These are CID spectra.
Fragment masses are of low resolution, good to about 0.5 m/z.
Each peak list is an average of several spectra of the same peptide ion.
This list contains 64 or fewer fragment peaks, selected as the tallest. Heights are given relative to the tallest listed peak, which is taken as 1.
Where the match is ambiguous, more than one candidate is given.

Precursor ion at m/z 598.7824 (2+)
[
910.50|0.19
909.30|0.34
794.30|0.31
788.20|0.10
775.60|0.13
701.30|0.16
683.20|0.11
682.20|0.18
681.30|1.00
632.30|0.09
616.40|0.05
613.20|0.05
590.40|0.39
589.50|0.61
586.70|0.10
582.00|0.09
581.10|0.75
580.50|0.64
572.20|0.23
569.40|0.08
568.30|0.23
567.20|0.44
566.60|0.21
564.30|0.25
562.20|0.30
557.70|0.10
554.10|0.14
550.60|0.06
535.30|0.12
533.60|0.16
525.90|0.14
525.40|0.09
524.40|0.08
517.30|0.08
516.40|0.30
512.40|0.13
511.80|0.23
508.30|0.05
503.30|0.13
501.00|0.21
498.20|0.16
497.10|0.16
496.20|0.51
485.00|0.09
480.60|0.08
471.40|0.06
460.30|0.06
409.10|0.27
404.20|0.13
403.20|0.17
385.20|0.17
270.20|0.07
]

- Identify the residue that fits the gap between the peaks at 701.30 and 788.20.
  Spacing 86.90 -> serine (S), residue mass 87.03.

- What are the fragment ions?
  b3-H2O: 270.20
b4-H2O: 385.20
b4: 403.20
y3: 409.10
y4: 496.20
y4 iso1: 497.10
y9^2+: 511.80
y5: 567.20
prec-H2O^2+: 589.50
b6-NH3: 613.20
y6: 681.30
y6 iso1: 682.20
b7: 701.30
b8: 788.20
y7: 794.30
y8: 909.30

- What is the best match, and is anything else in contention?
  SSIDINASSM[+15.9949]R
Reliability: firm

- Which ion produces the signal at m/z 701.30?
  The identity of the m/z 701.30 peak is b7: the first 7 residues (SSIDINA), charge 1+.

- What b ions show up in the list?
  b4, b7 and b8.